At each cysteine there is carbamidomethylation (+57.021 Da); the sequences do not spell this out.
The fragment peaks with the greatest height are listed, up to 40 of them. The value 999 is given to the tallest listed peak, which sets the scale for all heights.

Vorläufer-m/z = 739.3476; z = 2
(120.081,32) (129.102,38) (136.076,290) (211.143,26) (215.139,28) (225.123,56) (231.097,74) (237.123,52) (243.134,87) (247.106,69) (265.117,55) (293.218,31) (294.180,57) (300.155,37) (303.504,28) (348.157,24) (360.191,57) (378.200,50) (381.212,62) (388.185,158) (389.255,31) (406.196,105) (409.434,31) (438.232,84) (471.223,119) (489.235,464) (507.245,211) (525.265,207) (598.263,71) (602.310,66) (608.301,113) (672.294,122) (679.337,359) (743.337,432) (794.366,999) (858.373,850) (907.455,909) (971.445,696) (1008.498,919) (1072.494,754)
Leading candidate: [+27.9949]-LTYTLDAM[+15.9949]SGSFK (90%)
Modifications: formylation on the N-terminus and oxidation on M8
Chemical formula: C65H100N14O23S
Theoretical neutral mass: 1476.6806 Da
Error: -0.0 ppm
Bonds covered: 10 of 12
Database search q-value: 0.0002
Observed mass: 1476.681 Da
Stretches of unproven order: L1-T2, F12-K13
Matched peaks:
(120.081,32) [imm. F] (129.102,38) [y1-H2O] (136.076,290) [imm. Y] (211.143,26) [unassigned] (215.139,28) [a2] (225.123,56) [b2-H2O] (231.097,74) [unassigned] (237.123,52) [int(TY-CO)] (243.134,87) [b2] (247.106,69) [int(TY-H2O)] (265.117,55) [int(TY)] (293.218,31) [unassigned] (294.180,57) [y2] (300.155,37) [int(LDA)] (303.504,28) [unassigned] (348.157,24) [unassigned] (360.191,57) [unassigned] (378.200,50) [a3] (381.212,62) [y3] (388.185,158) [b3-H2O] (389.255,31) [unassigned] (406.196,105) [b3] (409.434,31) [unassigned] (438.232,84) [y4] (471.223,119) [unassigned] (489.235,464) [b4-H2O] (507.245,211) [b4] (525.265,207) [y5] (598.263,71) [unassigned] (602.310,66) [b5-H2O] (608.301,113) [y6-CH4SO] (672.294,122) [y6] (679.337,359) [y7-CH4SO] (743.337,432) [y7] (794.366,999) [y8-CH4SO] (858.373,850) [y8] (907.455,909) [y9-CH4SO] (971.445,696) [y9] (1008.498,919) [y10-CH4SO] (1072.494,754) [y10]

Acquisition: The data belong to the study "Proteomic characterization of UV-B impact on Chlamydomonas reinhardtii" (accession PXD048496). The sample was prepared from Chlamydomonas reinhardtii. Sample conditions: material: cells, membrane-enriched pellet; treatment: UV-B; time: 16 h; medium: High Salt Medium. For digestion, trypsin was used. Tandem mass spectra were obtained on Q Exactive HF.